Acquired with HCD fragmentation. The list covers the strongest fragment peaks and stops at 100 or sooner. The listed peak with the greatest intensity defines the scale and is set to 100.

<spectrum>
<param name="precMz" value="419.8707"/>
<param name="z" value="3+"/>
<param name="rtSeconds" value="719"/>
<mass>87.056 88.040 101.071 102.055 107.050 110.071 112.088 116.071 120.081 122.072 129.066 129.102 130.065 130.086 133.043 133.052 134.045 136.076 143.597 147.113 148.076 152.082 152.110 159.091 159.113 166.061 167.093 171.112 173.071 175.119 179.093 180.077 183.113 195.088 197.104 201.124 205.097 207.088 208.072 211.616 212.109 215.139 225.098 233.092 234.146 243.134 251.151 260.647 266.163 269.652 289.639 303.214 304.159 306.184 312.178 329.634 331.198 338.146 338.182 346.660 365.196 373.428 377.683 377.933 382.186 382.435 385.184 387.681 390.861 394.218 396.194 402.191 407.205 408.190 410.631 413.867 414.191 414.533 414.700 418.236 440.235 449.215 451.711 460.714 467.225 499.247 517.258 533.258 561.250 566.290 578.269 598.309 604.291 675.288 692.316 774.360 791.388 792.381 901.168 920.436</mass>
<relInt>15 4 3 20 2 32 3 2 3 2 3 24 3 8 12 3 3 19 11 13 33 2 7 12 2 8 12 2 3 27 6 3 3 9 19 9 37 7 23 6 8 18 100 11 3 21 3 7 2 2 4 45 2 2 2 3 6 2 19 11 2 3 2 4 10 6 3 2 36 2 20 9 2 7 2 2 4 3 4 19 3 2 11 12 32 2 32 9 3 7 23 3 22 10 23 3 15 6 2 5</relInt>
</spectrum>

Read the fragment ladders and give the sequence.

Precursor m/z 419.8707 at 3+ works out to 1256.590 Da neutral mass.

y series, read from the C-terminus, beginning at water plus a proton (19.018):
y1 175.119: +156.101 = R
y2 303.214: +128.095 = K
y3 418.236: +115.022 = D
y4 578.269: +160.033 = C(+57.02)
y5 692.316: +114.047 = N
y6 791.388: +99.072 = V
y7 920.436: +129.048 = E
The last y ion falls 337.16 short of MH+, which corresponds to an unresolved gap

Beginning at a proton (1.007), read the b ions from the N-terminus:
b2 225.098: +224.091 = maybe H + S; order not shown
b3 338.182: +113.084 = L/I
b4 467.225: +129.043 = E
b5 566.290: +99.065 = V

Reading, N- to C-terminus: <224.091>LEVNC[Carbamidomethyl]DKR (unresolved stretches are given as masses). L stands for leucine or isoleucine, which have the same mass.

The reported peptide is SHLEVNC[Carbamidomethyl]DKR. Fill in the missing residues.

Gap 224.091 -> SH (224.091)
The whole peptide comes to 1256.593 Da, against 1256.590 measured.

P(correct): 0.99
Fragment matches:
* 175.119 = y1
* 303.214 = y2
* 152.110 = y2(2+)
* 418.236 = y3
* 578.269 = y4
* 289.639 = y4(2+)
* 692.316 = y5
* 346.660 = y5(2+)
* 791.388 = y6
* 396.194 = y6(2+)
* 920.436 = y7
* 460.714 = y7(2+)
* 517.258 = y8(2+)
* 390.861 = y9(3+)
* 225.098 = b2
* 338.182 = b3
* 467.225 = b4
* 566.290 = b5
* 143.597 = y2-17(2+)
* 561.250 = y4-17
* 675.288 = y5-17
* 338.146 = y5-17(2+)
* 774.360 = y6-17
* 387.681 = y6-17(2+)
* 451.711 = y7-18(2+)
* 207.088 = b2-18
* 449.215 = b4-18
* 197.104 = a2
* 413.867 = parent-18(3+)
* 414.191 = parent-17(3+)
* 215.139 = LE-28 internal
* 243.134 = LE internal
* 251.151 = HL internal
* 87.056 = imm(N)
* 88.040 = imm(D)
* 102.055 = imm(E)
* 110.071 = imm(H)
* 112.088 = imm(R-17)
* 133.043 = imm(C(cam))
* 134.045 = imm(C(cam)) iso1